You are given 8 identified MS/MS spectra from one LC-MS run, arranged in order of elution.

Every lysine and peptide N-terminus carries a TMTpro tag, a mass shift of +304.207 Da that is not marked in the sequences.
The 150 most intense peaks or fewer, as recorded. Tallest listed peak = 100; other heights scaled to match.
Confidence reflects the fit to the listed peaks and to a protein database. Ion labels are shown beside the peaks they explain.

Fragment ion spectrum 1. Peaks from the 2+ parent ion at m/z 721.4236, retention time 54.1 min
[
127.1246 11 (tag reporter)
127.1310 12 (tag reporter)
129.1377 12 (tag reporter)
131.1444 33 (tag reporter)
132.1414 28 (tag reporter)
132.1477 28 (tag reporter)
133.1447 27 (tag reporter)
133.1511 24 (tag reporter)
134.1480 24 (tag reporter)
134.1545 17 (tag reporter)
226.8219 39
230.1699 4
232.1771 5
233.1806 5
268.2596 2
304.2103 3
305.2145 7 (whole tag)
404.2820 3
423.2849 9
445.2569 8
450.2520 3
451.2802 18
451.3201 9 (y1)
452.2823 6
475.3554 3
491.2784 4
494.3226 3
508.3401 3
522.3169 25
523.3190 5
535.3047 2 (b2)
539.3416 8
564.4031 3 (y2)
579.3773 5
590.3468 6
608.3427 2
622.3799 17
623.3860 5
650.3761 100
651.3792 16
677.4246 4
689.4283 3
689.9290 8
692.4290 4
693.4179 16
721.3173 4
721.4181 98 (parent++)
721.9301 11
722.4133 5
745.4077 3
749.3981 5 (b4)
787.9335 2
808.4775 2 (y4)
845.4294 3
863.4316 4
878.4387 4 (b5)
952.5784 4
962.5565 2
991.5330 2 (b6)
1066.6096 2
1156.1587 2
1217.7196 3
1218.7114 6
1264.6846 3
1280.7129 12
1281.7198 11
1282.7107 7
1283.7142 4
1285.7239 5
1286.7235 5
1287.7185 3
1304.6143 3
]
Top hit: TEVDELK
Chance of being right: 0.90
Next best: none in contention
Monoisotopic mass: 1440.8321 Da | Mass error: +0.4 ppm | Share of listed intensity explained: 44%

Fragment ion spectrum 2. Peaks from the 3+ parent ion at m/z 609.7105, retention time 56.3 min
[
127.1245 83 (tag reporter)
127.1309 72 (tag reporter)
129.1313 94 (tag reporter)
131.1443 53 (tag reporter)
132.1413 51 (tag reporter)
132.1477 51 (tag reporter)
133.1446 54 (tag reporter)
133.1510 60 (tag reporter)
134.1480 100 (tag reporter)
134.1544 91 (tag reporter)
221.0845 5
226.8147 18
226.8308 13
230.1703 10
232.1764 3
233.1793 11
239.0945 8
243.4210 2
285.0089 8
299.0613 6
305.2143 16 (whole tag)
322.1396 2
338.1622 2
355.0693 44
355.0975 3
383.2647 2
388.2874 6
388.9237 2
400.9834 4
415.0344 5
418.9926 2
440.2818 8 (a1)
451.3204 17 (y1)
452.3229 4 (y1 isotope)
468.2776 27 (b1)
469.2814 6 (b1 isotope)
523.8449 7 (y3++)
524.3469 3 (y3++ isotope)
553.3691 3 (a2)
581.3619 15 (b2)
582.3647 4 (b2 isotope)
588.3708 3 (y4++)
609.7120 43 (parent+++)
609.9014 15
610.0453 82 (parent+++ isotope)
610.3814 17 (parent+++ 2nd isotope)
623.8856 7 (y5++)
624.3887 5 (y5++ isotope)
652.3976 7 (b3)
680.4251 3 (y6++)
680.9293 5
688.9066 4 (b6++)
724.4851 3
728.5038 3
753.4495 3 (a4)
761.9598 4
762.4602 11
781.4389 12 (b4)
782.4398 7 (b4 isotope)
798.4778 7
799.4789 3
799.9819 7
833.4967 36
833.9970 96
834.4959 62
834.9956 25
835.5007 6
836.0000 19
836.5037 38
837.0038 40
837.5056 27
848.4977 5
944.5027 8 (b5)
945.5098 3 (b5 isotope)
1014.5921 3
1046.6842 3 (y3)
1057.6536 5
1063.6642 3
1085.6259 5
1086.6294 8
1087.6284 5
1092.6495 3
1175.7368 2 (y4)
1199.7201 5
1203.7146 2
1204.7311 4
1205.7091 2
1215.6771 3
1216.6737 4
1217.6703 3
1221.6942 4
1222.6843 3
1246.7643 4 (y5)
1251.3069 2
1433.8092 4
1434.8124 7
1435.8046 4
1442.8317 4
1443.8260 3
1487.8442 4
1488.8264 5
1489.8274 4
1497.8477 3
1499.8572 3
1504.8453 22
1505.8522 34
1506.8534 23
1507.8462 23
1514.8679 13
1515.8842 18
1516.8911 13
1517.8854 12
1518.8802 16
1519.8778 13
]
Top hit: YIAEYKK
Chance of being right: 0.99
Next best: none in contention
Monoisotopic mass: 1826.1124 Da | Mass error: -1.5 ppm | Share of listed intensity explained: 55%

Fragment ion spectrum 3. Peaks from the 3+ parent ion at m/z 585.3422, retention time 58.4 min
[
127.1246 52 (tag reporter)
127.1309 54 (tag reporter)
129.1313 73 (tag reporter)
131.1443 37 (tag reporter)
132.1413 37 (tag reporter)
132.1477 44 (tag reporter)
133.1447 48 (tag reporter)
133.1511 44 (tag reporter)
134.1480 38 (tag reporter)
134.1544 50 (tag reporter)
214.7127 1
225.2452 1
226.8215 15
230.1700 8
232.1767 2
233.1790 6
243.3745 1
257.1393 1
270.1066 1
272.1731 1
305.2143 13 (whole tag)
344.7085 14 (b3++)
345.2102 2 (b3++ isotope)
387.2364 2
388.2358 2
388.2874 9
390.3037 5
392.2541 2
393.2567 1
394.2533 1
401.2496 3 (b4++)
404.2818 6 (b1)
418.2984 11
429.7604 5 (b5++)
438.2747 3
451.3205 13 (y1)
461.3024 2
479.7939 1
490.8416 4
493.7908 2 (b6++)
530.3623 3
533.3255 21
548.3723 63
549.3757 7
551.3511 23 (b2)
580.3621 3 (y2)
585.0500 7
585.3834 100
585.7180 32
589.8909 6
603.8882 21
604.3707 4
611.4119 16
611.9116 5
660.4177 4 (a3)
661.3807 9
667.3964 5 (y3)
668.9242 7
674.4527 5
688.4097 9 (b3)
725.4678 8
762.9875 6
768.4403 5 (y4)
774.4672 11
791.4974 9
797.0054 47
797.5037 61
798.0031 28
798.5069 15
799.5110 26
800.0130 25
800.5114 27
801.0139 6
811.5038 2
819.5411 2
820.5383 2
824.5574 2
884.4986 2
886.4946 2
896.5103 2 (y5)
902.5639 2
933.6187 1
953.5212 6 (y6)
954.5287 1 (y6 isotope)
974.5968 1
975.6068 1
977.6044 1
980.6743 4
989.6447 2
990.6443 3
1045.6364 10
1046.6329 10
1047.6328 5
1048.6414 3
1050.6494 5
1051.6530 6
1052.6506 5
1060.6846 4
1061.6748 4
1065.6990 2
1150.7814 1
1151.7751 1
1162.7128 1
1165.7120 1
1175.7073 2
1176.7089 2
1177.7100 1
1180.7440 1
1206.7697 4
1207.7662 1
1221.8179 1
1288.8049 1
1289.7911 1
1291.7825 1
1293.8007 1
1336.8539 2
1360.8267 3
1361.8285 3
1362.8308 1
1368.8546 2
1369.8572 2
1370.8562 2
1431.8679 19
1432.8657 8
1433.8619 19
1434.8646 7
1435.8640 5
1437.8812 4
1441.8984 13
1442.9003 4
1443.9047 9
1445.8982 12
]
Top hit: VFHLGQTSEK
Chance of being right: 0.90
Next best: none in contention
Monoisotopic mass: 1753.0020 Da | Mass error: +1.6 ppm | Share of listed intensity explained: 40%
Further peaks fit a co-eluting peptide: LDAGLKPK [z=3] - b2 533.3255, y2 548.3723, b4 661.3807, b5 774.4672, y3 980.6743, y5 1150.7814, b6 1206.7697, y6 1221.8179

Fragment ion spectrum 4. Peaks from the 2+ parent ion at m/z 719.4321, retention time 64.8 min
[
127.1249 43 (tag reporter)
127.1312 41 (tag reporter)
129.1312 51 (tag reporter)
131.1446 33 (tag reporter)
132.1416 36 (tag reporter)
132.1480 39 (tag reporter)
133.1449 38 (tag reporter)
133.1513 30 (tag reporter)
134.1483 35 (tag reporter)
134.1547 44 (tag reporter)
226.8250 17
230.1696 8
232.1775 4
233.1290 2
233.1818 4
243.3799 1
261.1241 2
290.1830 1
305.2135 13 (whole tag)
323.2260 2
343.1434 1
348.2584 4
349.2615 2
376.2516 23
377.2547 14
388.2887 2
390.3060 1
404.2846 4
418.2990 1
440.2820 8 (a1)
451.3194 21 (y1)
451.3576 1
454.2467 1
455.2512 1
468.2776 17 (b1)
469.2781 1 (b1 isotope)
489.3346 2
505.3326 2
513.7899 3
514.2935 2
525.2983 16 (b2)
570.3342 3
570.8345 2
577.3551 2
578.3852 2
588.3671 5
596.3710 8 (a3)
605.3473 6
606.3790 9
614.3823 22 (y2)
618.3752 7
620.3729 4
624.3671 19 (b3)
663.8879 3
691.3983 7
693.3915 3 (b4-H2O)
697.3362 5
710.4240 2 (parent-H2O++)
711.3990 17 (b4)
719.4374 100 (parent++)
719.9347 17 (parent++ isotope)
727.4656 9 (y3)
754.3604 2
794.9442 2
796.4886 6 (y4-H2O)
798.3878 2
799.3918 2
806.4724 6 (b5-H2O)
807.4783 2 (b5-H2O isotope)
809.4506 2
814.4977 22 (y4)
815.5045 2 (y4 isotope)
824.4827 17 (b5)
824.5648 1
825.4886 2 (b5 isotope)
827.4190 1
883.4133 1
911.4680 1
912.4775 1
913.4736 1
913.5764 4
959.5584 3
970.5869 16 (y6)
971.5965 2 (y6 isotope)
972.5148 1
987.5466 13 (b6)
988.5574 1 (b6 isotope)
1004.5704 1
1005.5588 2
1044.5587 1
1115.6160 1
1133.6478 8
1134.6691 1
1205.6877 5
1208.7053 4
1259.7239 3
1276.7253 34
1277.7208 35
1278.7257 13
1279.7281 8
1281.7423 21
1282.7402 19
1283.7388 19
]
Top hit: YGVSLYK
Chance of being right: 0.99
Next best: none in contention
Monoisotopic mass: 1436.8524 Da | Mass error: -1.9 ppm | Share of listed intensity explained: 67%

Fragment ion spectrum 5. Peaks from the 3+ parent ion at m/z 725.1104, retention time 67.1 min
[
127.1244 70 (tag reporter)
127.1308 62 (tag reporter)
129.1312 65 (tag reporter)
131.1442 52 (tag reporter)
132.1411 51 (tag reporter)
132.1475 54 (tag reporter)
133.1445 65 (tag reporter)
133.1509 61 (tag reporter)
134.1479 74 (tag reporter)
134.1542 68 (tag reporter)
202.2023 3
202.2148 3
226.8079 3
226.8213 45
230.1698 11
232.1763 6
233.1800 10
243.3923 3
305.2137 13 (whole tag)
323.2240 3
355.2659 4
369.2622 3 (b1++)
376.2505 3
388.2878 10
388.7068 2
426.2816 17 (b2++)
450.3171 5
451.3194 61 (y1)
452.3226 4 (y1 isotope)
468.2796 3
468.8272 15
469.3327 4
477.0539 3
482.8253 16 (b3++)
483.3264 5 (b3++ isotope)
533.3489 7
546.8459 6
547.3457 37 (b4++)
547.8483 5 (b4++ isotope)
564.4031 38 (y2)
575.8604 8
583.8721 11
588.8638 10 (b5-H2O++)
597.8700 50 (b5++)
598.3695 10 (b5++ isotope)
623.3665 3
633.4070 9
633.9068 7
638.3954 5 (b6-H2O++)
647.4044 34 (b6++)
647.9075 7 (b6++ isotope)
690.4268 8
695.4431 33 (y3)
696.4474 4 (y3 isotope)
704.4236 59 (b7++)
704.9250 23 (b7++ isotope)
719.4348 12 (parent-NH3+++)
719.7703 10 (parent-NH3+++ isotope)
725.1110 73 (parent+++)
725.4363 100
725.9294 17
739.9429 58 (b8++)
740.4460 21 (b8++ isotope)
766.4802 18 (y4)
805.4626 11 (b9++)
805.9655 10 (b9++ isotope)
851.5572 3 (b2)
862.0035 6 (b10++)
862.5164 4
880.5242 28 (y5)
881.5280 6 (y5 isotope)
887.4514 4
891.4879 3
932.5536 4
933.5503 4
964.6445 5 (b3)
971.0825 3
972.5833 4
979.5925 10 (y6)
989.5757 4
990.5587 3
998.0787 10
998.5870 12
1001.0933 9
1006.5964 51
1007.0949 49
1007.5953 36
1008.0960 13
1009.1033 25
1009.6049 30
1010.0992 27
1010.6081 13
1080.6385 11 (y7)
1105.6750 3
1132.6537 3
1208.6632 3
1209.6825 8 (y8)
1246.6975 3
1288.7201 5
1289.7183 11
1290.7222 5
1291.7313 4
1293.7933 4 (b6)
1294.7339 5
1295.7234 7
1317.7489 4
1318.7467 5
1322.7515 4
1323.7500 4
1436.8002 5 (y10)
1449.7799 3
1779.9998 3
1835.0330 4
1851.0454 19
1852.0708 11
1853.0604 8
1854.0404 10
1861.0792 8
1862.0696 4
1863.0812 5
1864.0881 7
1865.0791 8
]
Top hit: KNIETVNAMLK
Chance of being right: 0.99
Next best: none in contention
Monoisotopic mass: 2172.3122 Da | Mass error: -1.3 ppm | Share of listed intensity explained: 64%

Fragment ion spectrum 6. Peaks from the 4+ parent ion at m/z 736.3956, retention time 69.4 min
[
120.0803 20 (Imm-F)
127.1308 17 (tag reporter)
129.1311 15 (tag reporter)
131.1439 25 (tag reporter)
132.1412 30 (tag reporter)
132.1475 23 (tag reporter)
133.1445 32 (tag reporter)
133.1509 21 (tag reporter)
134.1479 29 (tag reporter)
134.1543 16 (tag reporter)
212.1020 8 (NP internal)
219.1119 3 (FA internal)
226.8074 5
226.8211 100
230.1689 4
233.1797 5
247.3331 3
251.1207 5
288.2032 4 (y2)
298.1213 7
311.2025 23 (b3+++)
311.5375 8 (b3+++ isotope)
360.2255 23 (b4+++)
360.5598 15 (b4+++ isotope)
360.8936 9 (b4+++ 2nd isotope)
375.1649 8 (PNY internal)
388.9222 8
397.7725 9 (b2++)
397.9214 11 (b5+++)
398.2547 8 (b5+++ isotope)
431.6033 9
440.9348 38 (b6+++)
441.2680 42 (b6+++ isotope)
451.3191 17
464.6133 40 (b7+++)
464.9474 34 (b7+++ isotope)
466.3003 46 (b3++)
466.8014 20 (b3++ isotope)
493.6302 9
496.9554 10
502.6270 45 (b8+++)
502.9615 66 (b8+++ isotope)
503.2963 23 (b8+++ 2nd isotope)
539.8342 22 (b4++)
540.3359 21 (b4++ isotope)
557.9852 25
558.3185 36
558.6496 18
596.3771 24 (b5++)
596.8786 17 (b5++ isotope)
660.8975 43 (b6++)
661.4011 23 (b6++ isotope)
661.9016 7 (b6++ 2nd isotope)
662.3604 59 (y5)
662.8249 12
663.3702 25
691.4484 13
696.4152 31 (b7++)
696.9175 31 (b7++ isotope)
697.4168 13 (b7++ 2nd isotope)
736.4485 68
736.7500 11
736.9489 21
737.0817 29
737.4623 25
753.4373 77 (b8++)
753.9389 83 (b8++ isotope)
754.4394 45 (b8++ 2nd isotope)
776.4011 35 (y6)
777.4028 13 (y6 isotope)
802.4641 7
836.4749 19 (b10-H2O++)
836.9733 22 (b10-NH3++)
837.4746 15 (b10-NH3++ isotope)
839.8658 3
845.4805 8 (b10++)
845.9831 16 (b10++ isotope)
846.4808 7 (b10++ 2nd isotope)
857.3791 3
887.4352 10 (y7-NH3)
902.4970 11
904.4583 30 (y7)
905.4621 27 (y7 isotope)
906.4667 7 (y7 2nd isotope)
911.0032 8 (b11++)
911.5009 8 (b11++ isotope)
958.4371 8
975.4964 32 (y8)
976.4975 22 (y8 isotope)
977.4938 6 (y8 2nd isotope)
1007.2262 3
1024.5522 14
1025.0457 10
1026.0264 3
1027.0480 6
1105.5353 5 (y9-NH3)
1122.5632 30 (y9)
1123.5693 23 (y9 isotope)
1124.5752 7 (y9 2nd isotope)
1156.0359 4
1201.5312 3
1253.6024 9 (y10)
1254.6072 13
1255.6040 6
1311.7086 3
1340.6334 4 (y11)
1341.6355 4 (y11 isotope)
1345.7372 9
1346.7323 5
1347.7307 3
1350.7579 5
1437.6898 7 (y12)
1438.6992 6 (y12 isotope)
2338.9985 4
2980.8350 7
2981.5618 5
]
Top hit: GKHFLEANPSMFAQNPNYLR
Chance of being right: 0.99
Next best: none in contention
Monoisotopic mass: 2941.5518 Da | Mass error: +0.5 ppm | Share of listed intensity explained: 73%

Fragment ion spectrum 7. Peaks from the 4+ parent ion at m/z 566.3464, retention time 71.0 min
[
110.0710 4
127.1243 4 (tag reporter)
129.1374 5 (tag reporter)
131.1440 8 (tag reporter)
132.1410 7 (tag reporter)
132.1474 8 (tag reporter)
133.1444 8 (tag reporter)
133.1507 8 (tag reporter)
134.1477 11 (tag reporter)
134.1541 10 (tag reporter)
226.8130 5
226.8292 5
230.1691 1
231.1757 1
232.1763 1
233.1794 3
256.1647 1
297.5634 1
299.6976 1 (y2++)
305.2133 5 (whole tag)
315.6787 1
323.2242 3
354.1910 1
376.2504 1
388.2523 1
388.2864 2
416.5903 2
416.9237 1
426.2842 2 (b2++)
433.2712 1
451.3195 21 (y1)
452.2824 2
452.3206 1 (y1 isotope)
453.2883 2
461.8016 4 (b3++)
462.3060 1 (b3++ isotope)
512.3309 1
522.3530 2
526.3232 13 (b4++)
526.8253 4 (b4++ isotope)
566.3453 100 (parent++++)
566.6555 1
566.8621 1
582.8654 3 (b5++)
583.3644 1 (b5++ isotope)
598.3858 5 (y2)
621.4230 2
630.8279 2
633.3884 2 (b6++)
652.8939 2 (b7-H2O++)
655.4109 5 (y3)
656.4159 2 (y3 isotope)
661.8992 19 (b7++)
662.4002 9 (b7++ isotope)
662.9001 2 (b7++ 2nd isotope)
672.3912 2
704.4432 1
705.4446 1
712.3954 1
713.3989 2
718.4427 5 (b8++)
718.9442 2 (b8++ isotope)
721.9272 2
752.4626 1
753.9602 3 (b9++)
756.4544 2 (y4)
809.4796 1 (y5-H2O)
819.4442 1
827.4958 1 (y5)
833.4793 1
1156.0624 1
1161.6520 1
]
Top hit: NKAEITGLATGFK
Chance of being right: 0.99
Next best: none in contention
Monoisotopic mass: 2261.3565 Da | Mass error: -0.0 ppm | Share of listed intensity explained: 82%

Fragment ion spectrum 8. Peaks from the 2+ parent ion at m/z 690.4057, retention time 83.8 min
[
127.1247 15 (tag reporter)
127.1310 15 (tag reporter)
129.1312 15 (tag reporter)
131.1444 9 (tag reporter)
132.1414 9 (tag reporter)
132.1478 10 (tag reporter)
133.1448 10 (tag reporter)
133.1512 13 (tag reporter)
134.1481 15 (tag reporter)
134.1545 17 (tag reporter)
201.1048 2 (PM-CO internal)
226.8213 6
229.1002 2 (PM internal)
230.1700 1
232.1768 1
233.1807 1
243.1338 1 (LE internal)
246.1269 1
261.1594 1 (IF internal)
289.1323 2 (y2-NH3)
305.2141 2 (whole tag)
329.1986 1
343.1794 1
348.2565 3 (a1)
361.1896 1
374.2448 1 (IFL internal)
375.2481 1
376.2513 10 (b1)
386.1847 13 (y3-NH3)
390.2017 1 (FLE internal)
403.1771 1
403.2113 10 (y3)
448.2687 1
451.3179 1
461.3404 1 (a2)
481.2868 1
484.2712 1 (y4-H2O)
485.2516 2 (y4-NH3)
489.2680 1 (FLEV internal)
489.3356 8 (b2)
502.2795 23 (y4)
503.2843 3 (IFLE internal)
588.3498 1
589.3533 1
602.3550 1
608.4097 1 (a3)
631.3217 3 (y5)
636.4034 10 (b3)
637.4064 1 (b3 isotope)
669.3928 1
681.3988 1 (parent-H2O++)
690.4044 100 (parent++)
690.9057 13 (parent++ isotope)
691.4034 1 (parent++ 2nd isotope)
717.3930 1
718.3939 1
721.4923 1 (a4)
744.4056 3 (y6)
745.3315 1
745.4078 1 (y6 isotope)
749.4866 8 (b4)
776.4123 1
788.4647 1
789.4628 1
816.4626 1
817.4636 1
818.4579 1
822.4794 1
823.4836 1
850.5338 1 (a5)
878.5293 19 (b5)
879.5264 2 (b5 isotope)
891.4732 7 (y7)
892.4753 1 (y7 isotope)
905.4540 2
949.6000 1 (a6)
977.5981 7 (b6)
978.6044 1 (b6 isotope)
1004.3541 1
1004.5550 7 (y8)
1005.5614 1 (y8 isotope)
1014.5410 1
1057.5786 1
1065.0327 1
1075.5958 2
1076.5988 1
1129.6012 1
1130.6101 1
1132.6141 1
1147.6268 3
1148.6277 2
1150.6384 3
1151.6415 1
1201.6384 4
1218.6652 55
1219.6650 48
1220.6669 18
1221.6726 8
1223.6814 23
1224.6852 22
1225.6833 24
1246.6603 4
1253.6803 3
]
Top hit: AIFLEVPMR
Chance of being right: 0.99
Next best: none in contention
Monoisotopic mass: 1378.7967 Da | Mass error: +0.1 ppm | Share of listed intensity explained: 62%

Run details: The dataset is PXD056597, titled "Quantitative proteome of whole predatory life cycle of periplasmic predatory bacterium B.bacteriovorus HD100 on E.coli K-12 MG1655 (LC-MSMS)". Sample source (organism): Bdellovibrio bacteriovorus HD100. Sample details: strain: HD100 and K-12 MG1655; material: cell pellet; genotype: wild type; medium: Ca/HEPES buffer. enzyme=trypsin. Recorded on Orbitrap Fusion Lumos.